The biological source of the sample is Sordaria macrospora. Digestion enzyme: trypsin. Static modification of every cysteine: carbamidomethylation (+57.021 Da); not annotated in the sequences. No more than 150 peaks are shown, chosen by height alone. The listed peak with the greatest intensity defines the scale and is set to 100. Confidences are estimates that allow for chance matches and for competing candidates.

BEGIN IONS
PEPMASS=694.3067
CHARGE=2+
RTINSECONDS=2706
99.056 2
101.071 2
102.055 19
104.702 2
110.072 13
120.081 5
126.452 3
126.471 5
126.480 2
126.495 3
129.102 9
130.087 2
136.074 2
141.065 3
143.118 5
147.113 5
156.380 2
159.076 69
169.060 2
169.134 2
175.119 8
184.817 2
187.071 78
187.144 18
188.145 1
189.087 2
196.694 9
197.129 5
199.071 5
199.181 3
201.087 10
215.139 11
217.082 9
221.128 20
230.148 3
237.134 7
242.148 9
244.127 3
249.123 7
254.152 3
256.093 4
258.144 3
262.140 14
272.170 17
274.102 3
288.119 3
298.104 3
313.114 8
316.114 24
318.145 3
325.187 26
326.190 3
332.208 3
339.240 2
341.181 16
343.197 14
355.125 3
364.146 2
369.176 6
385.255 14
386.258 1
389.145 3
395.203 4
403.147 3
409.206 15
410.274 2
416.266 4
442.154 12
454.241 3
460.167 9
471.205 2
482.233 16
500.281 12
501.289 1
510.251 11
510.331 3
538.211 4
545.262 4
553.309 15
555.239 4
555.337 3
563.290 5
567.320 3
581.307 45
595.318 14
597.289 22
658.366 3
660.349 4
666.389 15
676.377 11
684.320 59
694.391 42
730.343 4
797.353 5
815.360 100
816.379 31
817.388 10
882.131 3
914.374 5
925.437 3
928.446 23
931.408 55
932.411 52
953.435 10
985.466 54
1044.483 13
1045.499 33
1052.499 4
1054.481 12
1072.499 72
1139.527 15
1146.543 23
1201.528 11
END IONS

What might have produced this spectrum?
DAESGIMSSTFDK - secure

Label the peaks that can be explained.
147.113 -> y1 | 262.140 -> y2 | 409.206 -> y3 | 510.251 -> y4 | 597.289 -> y5 | 684.320 -> y6 | 815.360 -> y7 | 928.446 -> y8 | 985.466 -> y9 | 1072.499 -> y10 | 187.071 -> b2 | 316.114 -> b3 | 403.147 -> b4 | 460.167 -> b5 | 129.102 -> y1-H2O | 130.087 -> y1-NH3 | 244.127 -> y2-H2O | 797.353 -> y7-H2O | 1054.481 -> y10-H2O | 169.060 -> b2-H2O | 298.104 -> b3-H2O | 442.154 -> b5-H2O | 555.239 -> b6-H2O | 159.076 -> a2 | 288.119 -> a3 | 189.087 -> internal ST | 199.071 -> internal ES-H2O | 201.087 -> internal AE | 217.082 -> internal ES | 221.128 -> internal TF-CO | 249.123 -> internal TF | 256.093 -> internal ESG-H2O | 258.144 -> internal SGI | 274.102 -> internal ESG | 102.055 -> Imm-E | 120.081 -> Imm-F

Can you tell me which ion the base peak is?
It is y7 at m/z 815.360: the last 7 residues (MSSTFDK), charge 1+.